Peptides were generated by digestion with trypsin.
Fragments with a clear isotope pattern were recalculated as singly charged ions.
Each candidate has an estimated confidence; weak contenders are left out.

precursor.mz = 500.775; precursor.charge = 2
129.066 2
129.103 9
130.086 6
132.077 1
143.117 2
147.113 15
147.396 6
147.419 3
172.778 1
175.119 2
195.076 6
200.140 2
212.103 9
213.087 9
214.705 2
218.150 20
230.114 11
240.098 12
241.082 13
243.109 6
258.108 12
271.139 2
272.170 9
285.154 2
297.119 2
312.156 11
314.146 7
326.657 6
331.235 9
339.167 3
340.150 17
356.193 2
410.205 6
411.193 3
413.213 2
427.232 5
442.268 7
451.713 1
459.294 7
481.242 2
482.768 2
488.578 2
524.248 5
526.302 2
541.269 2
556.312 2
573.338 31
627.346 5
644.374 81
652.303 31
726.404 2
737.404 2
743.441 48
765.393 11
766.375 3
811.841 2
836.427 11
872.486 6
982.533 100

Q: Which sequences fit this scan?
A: QEVANQLAK (confidence 0.99)

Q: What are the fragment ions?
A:
  644.37 y6
  743.44 y7
  652.30 b6-H2O
  573.34 y5
  218.15 y2
  340.15 b3-NH3
  147.11 y1
  241.08 b2-NH3
  240.10 b2-H2O
  258.11 b2
  836.43 b8-H2O
  765.39 b7-H2O
  230.11 a2
  331.24 y3
  129.10 y1-H2O
  442.27 y4-NH3
  314.15 int ANQ
  459.29 y4
  410.21 b4-H2O
  243.11 int NQ
  130.09 y1-NH3
  872.49 y8
  627.35 y6-NH3
  524.25 b5-H2O
  427.23 int ANQL
  411.19 b4-NH3
  339.17 b3-H2O
  766.38 b7-NH3
  200.14 y2-H2O
  356.19 int NQL
  556.31 y5-NH3
  413.21 int VANQ
  285.15 int VAN

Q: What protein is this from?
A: DnaJ homolog subfamily C member 13 isoform X1 (LOC118265857, A0A9R0DP39, Spodoptera frugiperda), residues 1571 to 1579; it is shared, with other genes numbering 2.

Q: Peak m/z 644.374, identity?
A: The peak at m/z 644.374 is y6: the last 6 residues (ANQLAK), charge 1+.

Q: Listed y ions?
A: y1, y2, y3, y4, y5, y6, y7 and y8.

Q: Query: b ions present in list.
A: b2.